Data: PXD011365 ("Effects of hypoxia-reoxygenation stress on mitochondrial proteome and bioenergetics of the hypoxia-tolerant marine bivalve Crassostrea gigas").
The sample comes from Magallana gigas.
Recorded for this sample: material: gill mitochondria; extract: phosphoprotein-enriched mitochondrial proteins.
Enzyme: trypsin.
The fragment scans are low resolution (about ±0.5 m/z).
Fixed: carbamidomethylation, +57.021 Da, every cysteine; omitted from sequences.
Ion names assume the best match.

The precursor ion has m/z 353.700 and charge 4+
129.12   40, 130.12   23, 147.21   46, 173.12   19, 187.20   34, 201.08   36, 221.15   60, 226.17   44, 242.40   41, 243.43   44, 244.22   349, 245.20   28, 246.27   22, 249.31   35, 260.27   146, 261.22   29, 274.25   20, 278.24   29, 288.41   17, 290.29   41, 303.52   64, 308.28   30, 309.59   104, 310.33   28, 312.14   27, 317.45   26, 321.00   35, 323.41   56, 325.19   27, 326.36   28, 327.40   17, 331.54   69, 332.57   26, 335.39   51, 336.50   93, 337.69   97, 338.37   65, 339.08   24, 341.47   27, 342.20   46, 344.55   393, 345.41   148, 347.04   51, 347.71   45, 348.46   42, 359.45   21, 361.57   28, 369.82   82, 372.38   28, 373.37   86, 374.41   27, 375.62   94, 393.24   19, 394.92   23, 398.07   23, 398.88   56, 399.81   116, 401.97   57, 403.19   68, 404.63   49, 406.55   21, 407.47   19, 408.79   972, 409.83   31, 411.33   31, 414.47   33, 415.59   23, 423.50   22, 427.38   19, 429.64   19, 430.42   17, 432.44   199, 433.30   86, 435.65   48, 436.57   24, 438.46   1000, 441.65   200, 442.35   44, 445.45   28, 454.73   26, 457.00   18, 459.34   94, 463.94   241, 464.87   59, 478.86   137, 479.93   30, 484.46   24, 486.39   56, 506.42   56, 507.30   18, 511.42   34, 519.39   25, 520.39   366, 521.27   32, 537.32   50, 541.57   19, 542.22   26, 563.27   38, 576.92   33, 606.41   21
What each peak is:
- y1, 147.21
- y2, 260.27
- y3, 373.37
- y4, 486.39
- y11(3+), 438.46
- b2, 201.08
- b8(2+), 463.94
- b8(3+), 309.59
- b9(2+), 520.39
- y3 M+1, 374.41
Candidate peptides:
1. VTEDKHTDIILK - 99%
Elemental formula: C62H106N16O21
Calculated mass: 1410.7718 Da
Explained intensity: 27%
Backbone bonds with an ion: 6 of 11
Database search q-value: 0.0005
Neutral mass: 1410.771 Da
Order not shown by the fragments: E3-D8